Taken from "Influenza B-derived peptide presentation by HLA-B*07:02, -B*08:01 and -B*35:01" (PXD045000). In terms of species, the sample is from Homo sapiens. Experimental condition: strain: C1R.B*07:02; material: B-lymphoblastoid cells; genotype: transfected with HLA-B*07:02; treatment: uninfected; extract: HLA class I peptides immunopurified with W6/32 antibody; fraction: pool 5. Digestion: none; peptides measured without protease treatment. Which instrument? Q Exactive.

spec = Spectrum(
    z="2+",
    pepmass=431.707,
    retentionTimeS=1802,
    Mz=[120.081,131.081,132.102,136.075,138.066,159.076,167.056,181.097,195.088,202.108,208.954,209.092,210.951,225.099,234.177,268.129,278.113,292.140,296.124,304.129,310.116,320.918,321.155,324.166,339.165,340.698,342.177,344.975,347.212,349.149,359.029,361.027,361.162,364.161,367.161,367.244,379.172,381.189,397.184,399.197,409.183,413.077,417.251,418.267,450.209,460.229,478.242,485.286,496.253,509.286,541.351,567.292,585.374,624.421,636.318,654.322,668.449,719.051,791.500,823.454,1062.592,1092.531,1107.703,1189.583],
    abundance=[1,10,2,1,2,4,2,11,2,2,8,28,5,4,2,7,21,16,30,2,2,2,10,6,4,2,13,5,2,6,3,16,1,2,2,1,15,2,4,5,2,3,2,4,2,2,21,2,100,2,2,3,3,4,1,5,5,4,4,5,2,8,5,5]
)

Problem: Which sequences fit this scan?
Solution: [Gln->pyro-Glu]-QPSAPGHSV (very high, 99%)

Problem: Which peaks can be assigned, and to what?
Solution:
mz,ion
131.08,int SA-CO
159.08,int SA
181.10,a2
195.09,int GH
209.09,b2
225.10,int HS
268.13,a3
278.11,b3-H2O
292.14,int PGH
296.12,b3
324.17,y3-H2O
339.17,a4
342.18,y3
349.15,b4-H2O
364.16,b8-H2O 2+
367.16,b4
379.17,int PGHS
381.19,y4-H2O
399.20,y4
478.24,y5-H2O
496.25,y5
567.29,y6
654.32,y7

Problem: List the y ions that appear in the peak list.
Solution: y3, y4, y5, y6 and y7.

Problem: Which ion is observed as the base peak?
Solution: The peak at m/z 496.253 comes from y5, that is, the last 5 residues (PGHSV), charge 1+.

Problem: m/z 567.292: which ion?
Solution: What appears at m/z 567.292 is y6, namely the last 6 residues (APGHSV), charge 1+.

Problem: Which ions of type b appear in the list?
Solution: b2, b3 and b4.